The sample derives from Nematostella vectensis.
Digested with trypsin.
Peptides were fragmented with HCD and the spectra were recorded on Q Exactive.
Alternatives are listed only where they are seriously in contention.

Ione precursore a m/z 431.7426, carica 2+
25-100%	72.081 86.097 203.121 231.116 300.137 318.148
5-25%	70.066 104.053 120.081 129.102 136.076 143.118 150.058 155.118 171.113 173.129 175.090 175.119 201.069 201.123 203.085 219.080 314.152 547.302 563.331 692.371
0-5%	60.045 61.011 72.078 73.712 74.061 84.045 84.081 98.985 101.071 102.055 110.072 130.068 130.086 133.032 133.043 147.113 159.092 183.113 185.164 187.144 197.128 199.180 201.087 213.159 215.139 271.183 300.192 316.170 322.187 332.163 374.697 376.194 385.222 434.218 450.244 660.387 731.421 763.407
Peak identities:
m/z 175.119: y_1 +R
m/z 322.187: y_2 +F
m/z 450.244: y_3 +Q
m/z 563.331: y_4 +L
m/z 692.371: y_5 +E
m/z 763.407: y_6 +A
m/z 171.113: b_2 +VA
m/z 143.118: a_2
m/z 72.081: immonium V
m/z 84.045: immonium E-H2O
m/z 86.097: immonium L/I
m/z 101.071: immonium Q
m/z 102.055: immonium E
m/z 120.081: immonium F
Proposed sequence: VAELQFR
Match probability: 98%
Also possible: nothing close
Formula: C39H63N11O11
Theoretical neutral mass: 861.4709 Da
Share of listed intensity explained: 37%
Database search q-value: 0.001
Protein's organism: Nematostella vectensis
Precursor neutral mass: 861.471 Da